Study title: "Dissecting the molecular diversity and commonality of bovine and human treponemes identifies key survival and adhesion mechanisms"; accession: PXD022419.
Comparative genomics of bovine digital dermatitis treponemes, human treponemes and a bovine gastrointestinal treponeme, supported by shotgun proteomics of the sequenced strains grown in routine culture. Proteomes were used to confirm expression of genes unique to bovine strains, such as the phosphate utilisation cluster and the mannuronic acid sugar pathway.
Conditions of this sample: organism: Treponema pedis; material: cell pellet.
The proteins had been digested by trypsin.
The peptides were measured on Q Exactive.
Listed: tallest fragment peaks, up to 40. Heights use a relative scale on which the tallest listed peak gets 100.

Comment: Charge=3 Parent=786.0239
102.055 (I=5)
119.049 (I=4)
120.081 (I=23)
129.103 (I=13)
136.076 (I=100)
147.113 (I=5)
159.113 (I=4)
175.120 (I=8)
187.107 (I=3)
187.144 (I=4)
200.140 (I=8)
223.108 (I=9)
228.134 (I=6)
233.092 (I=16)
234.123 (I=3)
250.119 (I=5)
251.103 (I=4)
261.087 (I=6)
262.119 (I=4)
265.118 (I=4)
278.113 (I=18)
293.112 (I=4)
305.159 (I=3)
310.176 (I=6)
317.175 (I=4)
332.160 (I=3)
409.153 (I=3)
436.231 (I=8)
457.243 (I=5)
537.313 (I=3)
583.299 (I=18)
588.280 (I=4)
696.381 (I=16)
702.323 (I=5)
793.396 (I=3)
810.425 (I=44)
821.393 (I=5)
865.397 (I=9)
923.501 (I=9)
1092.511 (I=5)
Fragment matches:
175.120 y1
436.231 y3
583.299 y4
696.381 y5
810.425 y6
923.501 y7
278.113 b2
305.159 y2-NH3
793.396 y6-NH3
261.087 b2-NH3
250.119 a2
200.140 internal NI-CO
228.134 internal NI
234.123 internal FN-CO
262.119 internal FN
102.055 E immonium
120.081 F immonium
136.076 Y immonium
Assignment: YNYDDKEFDENINLFNFR - 90%
Mods: none
Chemical formula: C107H146N26O35
Theoretical neutral mass: 2355.0444 Da
Source protein: Uncharacterized protein (TPE_1808, S5ZNU5)
Neutral mass: 2355.050 Da
Order not fixed by the main ion series: Y1-N2, Y3-N11, N16-F17